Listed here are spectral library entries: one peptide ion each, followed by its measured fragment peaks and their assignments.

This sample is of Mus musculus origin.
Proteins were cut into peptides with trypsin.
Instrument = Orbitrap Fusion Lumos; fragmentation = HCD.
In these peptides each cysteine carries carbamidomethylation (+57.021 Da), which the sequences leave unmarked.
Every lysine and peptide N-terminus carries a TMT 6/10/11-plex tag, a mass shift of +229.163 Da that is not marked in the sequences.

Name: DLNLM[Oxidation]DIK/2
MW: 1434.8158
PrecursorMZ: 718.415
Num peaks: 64
120.081 2
136.076 1
173.149 1
178.201 7
178.207 1
188.160 2
230.170 20 tag ion
247.129 2
247.197 1
248.181 2
273.213 5
288.235 1
301.244 2
317.203 2 a1
345.198 19 b1
360.258 1
376.276 16 y1
400.313 2
430.287 5 a2
444.302 2
458.282 8 b2
475.308 2
489.361 31 y2
494.282 1
527.304 1
544.330 8 a3
554.323 2
570.786 1
572.325 22 b3
604.388 8 y3
615.365 1
622.867 7
641.351 2
642.354 2
650.406 1
651.378 7
657.414 10 a4
677.412 3
677.904 6
685.409 13 b4
686.417 100 p-CH4SO^2
710.904 6
730.419 2
768.446 6 b5-CH4SO
800.509 5 y5-CH4SO
829.463 5
866.447 2
883.473 30 b6-CH4SO
897.525 2
914.552 7 y6-CH4SO
947.471 4 b6
968.563 1
996.557 5 b7-CH4SO
1014.568 2
1027.635 7 y7-CH4SO
1142.663 5
1196.678 3
1197.677 3
1199.688 2
1213.700 5
1214.697 15
1217.707 17
1278.698 2
1281.707 2
Assignment confidence: firm, 99%